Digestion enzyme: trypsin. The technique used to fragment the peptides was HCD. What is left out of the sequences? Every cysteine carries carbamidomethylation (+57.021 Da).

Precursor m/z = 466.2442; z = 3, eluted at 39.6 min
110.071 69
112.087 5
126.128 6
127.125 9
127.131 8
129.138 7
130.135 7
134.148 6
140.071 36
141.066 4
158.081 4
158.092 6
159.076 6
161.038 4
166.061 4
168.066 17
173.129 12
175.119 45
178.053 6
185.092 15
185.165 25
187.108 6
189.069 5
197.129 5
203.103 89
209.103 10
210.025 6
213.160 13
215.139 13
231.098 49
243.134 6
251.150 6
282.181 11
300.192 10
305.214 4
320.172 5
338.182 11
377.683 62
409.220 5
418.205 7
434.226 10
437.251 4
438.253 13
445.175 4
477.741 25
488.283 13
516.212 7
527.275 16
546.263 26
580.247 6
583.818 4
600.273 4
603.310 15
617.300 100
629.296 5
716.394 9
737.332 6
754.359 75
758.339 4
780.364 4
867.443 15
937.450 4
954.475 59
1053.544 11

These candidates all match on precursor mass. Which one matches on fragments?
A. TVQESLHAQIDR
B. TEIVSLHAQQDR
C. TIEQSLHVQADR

Pick B, TEIVSLHAQQDR.

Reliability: 99%
Assigned peaks: 110.071 -> H immonium, 112.087 -> R-NH3 immonium, 158.092 -> y1-NH3, 175.119 -> y1, 185.165 -> IV-CO internal, 187.108 -> VS internal, 203.103 -> a2, 209.103 -> HA internal, 213.160 -> IV internal, 215.139 -> EI-CO internal, 231.098 -> b2, 243.134 -> EI internal, 251.150 -> LH internal, 282.181 -> IVS-H2O internal, 300.192 -> IVS internal, 320.172 -> SLH-H2O internal, 338.182 -> SLH internal, 377.683 -> y6++, 409.220 -> SLHA internal, 418.205 -> y3, 434.226 -> y7++, 437.251 -> VSLH internal, 477.741 -> y8++, 527.275 -> y9++, 546.263 -> y4, 583.818 -> y10++, 600.273 -> y5-NH3, 617.300 -> y5, 737.332 -> y6-NH3, 754.359 -> y6, 867.443 -> y7, 937.450 -> y8-NH3, 954.475 -> y8, 1053.544 -> y9